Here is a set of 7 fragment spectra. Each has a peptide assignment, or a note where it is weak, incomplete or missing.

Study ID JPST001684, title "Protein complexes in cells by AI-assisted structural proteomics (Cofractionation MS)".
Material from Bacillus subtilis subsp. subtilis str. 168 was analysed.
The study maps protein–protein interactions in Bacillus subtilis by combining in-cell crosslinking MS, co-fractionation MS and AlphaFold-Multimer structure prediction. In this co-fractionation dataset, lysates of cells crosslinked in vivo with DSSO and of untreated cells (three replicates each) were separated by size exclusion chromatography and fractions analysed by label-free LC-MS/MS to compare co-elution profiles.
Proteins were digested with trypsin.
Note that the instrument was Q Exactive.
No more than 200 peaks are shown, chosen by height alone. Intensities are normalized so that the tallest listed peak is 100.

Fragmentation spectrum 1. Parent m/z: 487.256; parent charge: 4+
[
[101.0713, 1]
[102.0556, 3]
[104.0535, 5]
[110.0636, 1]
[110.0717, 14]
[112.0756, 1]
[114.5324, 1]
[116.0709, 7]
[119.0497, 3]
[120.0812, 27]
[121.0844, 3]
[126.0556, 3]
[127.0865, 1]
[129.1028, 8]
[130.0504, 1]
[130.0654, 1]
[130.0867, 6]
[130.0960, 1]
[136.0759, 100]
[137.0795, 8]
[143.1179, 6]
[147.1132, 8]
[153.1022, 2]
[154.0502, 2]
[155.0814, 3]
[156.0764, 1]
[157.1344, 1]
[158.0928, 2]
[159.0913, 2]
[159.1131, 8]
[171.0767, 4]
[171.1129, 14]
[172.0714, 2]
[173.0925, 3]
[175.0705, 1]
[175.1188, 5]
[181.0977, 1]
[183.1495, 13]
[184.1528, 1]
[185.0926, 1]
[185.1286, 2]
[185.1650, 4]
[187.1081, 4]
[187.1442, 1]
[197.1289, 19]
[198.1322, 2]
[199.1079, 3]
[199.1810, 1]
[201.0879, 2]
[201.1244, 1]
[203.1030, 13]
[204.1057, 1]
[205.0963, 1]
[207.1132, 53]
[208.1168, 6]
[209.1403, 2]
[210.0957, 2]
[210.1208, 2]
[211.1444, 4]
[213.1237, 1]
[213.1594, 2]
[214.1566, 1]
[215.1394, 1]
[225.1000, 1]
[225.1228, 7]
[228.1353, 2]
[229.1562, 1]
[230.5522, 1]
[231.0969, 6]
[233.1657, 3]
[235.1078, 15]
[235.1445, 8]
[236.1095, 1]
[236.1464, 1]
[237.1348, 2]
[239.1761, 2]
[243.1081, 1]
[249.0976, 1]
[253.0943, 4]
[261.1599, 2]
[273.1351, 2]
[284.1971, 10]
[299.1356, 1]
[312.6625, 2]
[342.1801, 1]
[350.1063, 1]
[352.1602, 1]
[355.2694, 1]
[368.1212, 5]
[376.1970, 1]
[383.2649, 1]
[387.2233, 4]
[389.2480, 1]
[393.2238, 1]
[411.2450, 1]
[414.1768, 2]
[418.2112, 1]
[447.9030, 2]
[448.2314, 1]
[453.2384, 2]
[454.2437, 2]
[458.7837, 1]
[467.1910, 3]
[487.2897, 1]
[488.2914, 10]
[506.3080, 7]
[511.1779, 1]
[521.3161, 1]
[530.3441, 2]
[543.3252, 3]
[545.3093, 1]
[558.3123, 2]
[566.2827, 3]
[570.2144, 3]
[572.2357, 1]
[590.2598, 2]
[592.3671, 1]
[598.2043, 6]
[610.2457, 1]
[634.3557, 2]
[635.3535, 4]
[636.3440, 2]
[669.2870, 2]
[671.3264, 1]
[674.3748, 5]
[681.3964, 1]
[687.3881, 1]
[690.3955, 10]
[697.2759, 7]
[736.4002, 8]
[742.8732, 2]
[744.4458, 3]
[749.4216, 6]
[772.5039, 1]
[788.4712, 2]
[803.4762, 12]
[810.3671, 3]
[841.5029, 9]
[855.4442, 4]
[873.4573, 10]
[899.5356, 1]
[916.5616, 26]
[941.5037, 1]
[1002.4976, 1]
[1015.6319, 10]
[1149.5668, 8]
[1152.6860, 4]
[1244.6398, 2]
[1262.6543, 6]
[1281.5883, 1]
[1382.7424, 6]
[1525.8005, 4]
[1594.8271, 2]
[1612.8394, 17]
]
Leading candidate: AYVSE[+14.0157]DDHVLLFRPE[+14.0157]K
Reliability: 70%
Alternative assignments: AYVSE[+14.0157]DDHVLLFR[+14.0157]PEK (10%); AYVSED[+14.0157]DHVLLFRPE[+14.0157]K (5%)
Too few site-determining ions to place the modification firmly.
Marked peaks for the first candidate: imm. Y at 136.08; a2 at 207.11; imm. F at 120.08; y7 at 916.56; y13 at 1612.84; b2 at 235.11; imm. H at 110.07; internal SE[+14.0157]-CO at 203.10; y6 at 803.48; y5 at 690.40; y8 at 1015.63; internal VS-CO at 159.11; y1-H2O at 129.10; y1 at 147.11; imm. Y isotope at 137.08; y1-NH3 at 130.09; a2 isotope at 208.12; y11 at 1382.74; internal SE[+14.0157] at 231.10; internal DDH at 368.12; y12 at 1525.80; y9 at 1152.69; internal VS at 187.11; y3 at 387.22; internal DH at 253.09; internal VL-CO at 185.17; imm. F isotope at 121.08; y4 at 543.33; internal LF-CO at 233.17; internal DDHV at 467.19; y13-H2O at 1594.83; internal HV at 237.13; internal LF at 261.16; internal HV-CO at 209.14; y10++ at 634.36; internal VL at 213.16; internal LLFR at 530.34; internal DH-CO at 225.10; y7++ at 458.78; y7-NH3 at 899.54; internal E[+14.0157]DDH at 511.18; internal SE[+14.0157]-CO isotope at 204.11; internal DHV at 352.16; b2 isotope at 236.11

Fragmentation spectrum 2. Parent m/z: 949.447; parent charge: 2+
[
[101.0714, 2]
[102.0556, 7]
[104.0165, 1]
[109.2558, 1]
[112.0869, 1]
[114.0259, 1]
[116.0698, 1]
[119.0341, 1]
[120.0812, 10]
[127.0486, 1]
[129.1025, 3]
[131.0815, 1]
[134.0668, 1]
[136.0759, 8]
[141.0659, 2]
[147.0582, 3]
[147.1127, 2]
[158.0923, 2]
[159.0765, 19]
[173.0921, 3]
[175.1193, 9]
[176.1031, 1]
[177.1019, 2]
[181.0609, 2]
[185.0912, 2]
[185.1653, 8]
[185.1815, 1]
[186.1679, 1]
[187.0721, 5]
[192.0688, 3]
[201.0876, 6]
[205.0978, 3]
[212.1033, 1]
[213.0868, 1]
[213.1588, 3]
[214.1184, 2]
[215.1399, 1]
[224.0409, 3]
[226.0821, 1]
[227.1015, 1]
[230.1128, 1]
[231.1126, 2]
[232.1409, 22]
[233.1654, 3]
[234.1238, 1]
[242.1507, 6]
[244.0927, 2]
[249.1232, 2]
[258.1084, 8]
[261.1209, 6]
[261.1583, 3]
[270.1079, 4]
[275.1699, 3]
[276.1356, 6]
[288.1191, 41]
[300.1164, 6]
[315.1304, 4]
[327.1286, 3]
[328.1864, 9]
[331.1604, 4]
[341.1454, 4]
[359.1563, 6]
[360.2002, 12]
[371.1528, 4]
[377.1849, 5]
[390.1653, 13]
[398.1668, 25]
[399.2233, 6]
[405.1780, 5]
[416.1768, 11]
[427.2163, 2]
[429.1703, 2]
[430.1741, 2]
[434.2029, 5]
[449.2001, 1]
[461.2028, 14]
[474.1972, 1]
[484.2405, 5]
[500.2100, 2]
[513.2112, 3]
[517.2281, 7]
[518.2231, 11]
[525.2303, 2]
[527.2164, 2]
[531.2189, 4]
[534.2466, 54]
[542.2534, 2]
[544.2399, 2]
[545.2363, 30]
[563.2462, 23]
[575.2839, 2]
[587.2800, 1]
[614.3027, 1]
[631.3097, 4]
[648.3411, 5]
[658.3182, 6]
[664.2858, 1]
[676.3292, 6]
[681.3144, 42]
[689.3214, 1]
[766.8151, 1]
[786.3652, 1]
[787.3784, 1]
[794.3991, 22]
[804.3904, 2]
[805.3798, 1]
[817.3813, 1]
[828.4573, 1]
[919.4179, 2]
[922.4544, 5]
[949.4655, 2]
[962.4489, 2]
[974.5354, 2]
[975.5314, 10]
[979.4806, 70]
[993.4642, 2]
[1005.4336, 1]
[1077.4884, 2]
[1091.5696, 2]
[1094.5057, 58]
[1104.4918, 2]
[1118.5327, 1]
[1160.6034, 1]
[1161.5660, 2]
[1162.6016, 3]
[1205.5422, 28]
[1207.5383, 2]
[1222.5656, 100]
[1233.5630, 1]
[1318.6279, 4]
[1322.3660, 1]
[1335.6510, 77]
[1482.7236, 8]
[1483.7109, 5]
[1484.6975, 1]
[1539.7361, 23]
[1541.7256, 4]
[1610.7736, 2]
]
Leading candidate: none found

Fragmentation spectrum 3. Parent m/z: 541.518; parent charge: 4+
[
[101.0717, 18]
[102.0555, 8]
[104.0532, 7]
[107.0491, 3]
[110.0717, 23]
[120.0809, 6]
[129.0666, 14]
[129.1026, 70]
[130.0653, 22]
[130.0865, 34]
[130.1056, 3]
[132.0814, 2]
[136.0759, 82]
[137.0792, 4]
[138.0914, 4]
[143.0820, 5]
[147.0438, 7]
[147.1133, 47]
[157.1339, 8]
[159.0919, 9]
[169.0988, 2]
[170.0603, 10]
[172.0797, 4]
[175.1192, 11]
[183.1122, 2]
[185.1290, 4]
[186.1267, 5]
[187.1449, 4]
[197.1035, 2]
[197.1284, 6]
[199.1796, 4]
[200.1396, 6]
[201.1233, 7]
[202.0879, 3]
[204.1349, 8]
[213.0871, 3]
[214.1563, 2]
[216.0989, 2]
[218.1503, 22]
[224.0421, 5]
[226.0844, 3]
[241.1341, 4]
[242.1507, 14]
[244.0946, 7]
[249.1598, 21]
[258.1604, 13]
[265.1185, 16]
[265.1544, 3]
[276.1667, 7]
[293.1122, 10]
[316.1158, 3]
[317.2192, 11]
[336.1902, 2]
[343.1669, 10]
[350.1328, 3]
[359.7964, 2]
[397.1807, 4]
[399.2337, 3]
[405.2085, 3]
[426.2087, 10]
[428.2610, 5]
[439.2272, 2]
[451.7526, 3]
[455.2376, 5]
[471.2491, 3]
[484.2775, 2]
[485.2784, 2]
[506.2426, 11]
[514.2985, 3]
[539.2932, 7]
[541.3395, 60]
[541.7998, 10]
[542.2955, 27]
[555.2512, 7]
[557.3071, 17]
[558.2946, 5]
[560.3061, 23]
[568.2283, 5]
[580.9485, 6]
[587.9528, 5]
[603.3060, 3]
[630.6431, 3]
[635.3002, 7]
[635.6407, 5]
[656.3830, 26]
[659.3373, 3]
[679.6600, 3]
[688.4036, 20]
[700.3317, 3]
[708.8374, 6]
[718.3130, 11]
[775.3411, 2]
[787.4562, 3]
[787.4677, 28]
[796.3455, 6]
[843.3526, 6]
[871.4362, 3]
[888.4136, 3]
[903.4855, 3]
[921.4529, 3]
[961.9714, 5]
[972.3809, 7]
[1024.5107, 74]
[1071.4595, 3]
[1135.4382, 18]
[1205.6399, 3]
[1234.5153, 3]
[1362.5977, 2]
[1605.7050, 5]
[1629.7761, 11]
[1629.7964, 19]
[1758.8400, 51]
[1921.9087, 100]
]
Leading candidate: GAIYEGRPN[+0.9840]GMNDVKNEVAK
Reliability: 70%
Alternative assignments: GAIYEGRPNGMN[+0.9840]DVKNEVAK (30%)
Too few site-determining ions to place the modification firmly.
Marked peaks for the first candidate: y17 at 1921.91; imm. Y at 136.08; y1-H2O at 129.10; y16 at 1758.84; y1 at 147.11; y1-NH3 at 130.09; y7 at 787.47; y5 at 560.31; y2 at 218.15; y6 at 688.40; y15 at 1629.80; a2 at 101.07; internal YE-CO at 265.12; b3 at 242.15; b2 at 129.07; y3 at 317.22; internal YE at 293.11; internal GRPN[+0.9840] at 426.21; imm. E at 102.06; internal AI-CO at 157.13; internal NE at 244.09; imm. M at 104.05; y2-NH3 at 201.12; y13++ at 708.84; y2-H2O at 200.14; imm. Y isotope at 137.08; internal AI at 185.13; y1-H2O isotope at 130.11; y8++ at 451.75; internal NE-H2O at 226.08; y13-NH3++ at 700.33; b4 at 405.21; internal YEG at 350.13; internal PN[+0.9840] at 213.09; y6-NH3++ at 336.19; a3 at 214.16; internal NE-CO at 216.10

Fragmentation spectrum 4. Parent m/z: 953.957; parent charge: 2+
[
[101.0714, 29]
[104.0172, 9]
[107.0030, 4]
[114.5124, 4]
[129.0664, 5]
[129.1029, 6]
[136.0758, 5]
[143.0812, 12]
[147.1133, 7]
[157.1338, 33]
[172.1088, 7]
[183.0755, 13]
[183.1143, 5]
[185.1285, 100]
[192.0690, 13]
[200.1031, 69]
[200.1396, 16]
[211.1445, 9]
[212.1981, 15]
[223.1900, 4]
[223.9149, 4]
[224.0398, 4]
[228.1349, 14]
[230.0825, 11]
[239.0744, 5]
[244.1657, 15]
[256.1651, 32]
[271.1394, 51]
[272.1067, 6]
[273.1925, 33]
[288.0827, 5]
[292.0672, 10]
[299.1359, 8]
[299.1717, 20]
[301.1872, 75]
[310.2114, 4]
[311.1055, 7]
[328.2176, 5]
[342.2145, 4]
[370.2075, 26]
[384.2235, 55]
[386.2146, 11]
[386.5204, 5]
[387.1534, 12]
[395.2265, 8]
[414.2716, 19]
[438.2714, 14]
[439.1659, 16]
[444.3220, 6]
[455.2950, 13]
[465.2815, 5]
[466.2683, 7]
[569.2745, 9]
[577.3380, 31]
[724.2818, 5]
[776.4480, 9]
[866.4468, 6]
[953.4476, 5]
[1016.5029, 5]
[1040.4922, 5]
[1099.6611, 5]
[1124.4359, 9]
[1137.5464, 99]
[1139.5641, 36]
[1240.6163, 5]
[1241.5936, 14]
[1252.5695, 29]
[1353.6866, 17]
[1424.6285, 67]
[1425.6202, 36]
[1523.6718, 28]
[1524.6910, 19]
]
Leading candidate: none found

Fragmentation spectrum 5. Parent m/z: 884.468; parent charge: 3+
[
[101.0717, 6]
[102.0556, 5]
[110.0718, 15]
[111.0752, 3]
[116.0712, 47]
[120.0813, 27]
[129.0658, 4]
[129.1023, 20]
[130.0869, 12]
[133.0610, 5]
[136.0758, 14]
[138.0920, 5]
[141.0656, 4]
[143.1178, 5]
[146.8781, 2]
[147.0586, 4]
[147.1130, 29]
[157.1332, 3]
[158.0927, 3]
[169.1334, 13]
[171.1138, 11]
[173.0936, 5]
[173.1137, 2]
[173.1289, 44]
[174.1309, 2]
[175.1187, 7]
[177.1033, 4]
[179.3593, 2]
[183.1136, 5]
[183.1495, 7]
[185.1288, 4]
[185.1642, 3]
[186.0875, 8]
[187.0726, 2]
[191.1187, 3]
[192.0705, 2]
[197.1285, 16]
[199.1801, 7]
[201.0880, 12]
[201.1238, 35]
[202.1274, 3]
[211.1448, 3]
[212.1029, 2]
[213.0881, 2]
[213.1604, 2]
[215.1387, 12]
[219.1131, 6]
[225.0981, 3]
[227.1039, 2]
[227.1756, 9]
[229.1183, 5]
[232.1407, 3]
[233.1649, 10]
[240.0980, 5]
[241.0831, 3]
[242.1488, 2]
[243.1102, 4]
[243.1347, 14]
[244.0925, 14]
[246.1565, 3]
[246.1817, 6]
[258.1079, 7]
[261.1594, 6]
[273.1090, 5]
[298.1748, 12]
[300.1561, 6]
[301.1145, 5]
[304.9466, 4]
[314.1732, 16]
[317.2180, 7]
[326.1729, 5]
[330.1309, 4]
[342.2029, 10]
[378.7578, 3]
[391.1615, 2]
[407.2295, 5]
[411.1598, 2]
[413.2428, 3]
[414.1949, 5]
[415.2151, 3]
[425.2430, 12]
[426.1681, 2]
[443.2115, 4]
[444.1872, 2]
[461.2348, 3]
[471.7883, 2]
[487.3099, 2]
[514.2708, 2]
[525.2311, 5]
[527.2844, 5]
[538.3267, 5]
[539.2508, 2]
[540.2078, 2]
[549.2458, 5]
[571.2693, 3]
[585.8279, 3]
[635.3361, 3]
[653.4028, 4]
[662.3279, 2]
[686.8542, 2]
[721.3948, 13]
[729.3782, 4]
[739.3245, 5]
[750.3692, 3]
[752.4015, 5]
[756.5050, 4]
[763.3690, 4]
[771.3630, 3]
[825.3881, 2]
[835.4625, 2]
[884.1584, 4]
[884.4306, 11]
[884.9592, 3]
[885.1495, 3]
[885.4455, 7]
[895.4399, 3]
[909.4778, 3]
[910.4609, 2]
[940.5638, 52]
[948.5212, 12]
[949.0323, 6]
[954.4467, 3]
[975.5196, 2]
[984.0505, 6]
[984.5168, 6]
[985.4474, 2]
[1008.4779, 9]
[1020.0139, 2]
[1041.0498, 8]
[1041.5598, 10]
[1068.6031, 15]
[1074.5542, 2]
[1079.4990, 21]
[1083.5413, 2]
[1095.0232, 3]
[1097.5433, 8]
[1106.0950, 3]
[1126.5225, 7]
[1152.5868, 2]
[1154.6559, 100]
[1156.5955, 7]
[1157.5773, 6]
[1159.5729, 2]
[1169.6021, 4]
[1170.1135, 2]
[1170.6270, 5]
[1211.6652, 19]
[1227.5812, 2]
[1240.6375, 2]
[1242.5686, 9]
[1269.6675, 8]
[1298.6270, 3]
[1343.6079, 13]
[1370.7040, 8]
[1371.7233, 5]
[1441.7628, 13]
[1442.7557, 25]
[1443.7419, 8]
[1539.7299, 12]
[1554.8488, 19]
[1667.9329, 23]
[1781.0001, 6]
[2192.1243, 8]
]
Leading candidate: LGE[+14.0157]EQNADILIATDPDADRLGIAVK
Reliability: 70%
Alternative assignments: LGEE[+14.0157]QNADILIATDPDADRLGIAVK (20%)
Too few site-determining ions to place the modification firmly.
Marked peaks for the first candidate: y11 at 1154.66; y1 at 147.11; y16 at 1667.93; y1-H2O at 129.10; y15 at 1554.85; b3 at 314.17; y14 at 1441.76; y14++ at 721.39; y18++ at 948.52; y1-NH3 at 130.09; b2 at 171.11; internal DIL at 342.20; y20++ isotope at 1041.56; y20++ at 1041.05; y12 at 1269.67; b10 at 1097.54; y21-NH3 at 2192.12; y13 at 1370.70; y3 at 317.22; y2 at 246.18; imm. Q at 101.07; y17 at 1781.00; internal ADI at 300.16; y19++ at 984.05; a2 at 143.12; b7-NH3 at 739.32; internal NAD at 301.11; internal NADI at 414.19; imm. E at 102.06; b4 at 443.21; internal GE[+14.0157]E at 330.13; y22++ at 1169.60; y7 at 756.51; b5 at 571.27; y12++ at 635.34; a4 at 415.22; y7++ at 378.76; b22-NH3++ at 1159.57; y22++ isotope at 1170.11; y19-NH3++ at 975.52; y9++ at 471.79; internal GIA at 242.15

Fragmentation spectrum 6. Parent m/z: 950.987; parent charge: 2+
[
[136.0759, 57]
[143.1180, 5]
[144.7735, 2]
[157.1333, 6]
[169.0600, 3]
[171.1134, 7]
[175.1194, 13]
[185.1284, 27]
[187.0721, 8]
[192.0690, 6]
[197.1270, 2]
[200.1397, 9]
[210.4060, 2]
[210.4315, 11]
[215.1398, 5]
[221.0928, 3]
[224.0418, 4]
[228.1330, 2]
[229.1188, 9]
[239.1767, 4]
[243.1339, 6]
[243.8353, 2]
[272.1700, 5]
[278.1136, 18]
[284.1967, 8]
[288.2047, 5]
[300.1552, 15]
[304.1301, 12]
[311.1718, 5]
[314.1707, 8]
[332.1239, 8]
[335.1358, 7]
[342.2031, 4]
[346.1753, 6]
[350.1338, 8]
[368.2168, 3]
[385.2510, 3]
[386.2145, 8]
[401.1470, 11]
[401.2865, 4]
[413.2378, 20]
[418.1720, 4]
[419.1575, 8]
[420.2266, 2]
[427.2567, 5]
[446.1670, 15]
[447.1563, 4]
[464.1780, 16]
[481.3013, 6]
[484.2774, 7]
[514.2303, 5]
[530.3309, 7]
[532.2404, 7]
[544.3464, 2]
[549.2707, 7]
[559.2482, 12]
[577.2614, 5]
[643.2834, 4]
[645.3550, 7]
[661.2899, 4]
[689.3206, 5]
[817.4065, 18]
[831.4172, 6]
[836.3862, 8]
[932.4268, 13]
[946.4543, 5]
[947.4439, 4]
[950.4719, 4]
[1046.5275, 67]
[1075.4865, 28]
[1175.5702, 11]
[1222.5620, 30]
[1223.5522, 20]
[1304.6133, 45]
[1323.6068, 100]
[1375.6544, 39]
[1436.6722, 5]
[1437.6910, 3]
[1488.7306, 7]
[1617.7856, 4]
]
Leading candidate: no confident match

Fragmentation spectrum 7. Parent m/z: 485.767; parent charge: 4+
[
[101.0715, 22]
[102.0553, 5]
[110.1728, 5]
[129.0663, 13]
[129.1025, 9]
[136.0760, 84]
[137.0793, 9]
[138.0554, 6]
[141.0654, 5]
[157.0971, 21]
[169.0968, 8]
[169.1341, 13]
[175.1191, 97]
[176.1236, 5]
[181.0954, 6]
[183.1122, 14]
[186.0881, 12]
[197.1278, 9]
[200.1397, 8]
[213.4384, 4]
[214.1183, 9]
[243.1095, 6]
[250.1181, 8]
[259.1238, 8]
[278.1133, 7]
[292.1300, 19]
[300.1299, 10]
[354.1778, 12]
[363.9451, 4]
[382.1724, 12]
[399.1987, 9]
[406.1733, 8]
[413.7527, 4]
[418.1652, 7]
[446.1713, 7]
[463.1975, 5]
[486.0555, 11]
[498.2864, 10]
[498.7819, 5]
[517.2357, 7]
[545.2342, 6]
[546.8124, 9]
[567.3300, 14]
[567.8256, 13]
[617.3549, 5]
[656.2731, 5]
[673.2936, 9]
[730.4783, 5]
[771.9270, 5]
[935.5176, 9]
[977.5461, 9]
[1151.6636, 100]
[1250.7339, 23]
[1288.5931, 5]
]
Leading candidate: VGGANYQVPVEVRPE[+14.0157]RR
Reliability: 15%
Alternative assignments: VGGANYQVPVEVR[+14.0157]PERR (10%); VGGANYQVPVEVRPER[+14.0157]R (10%)
Too few site-determining ions to place the modification firmly.
Marked peaks for the first candidate: y9 at 1151.66; y1 at 175.12; imm. Y at 136.08; y10 at 1250.73; imm. Q at 101.07; b2 at 157.10; internal YQ at 292.13; y9-H2O++ at 567.33; internal VP-CO at 169.13; internal GA at 129.07; internal AN at 186.09; b5-NH3 at 382.17; internal GGAN at 300.13; b3 at 214.12; b5 at 399.20; b7-NH3 at 673.29; internal VP at 197.13; imm. Y isotope at 137.08; a2 at 129.10; internal NYQ at 406.17; internal NY-CO at 250.12; internal NY at 278.11; internal GAN at 243.11; b6-NH3 at 545.23; imm. E at 102.06; y10-NH3++ at 617.35; y1 isotope at 176.12; y6++ at 413.75